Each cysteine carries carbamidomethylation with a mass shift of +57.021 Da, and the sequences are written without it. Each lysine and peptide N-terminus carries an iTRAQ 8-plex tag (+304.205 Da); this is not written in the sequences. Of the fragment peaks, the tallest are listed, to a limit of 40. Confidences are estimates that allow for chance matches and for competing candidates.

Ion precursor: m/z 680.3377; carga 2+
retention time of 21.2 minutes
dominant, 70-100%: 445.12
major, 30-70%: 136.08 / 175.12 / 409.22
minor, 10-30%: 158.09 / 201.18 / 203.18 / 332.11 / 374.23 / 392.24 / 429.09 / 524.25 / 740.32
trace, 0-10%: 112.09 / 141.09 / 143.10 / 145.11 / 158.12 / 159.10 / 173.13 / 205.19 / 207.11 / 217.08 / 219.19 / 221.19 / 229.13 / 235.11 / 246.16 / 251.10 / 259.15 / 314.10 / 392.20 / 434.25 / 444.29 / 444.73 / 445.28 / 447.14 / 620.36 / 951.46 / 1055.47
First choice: SIDTDDYAR [confident, 99%]
Chemical formula: C50[13C]7H90N15[15N]O22
Calculated mass: 1358.6621 Da
Error: -0.9 ppm
Cleavages seen: 6 of 8
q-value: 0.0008
Source protein: E3 ubiquitin-protein ligase HERC2 (Herc2, A0A0G2JUC9)
Fragment ions:
* 112.09 = immonium R-NH3
* 136.08 = immonium Y
* 158.09 = y(1)-NH3
* 175.12 = y(1)
* 207.11 = int. YA-CO
* 217.08 = int. DT
* 229.13 = y(2)-NH3
* 235.11 = int. YA
* 246.16 = y(2)
* 314.10 = int. DTD-H2O
* 332.11 = int. DTD
* 392.20 = y(3)-NH3
* 392.24 = b(1)
* 409.22 = y(3)
* 447.14 = int. DTDD
* 524.25 = y(4)
* 620.36 = b(3)
* 740.32 = y(6)
* 951.46 = b(6)

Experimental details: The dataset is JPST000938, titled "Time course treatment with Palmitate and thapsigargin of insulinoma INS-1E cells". Organism: Rattus rattus. The sample: material: INS-1E insulinoma cells; strain: INS-1E. Proteolysis: trypsin. Data were collected with HCD fragmentation on LTQ Orbitrap Velos.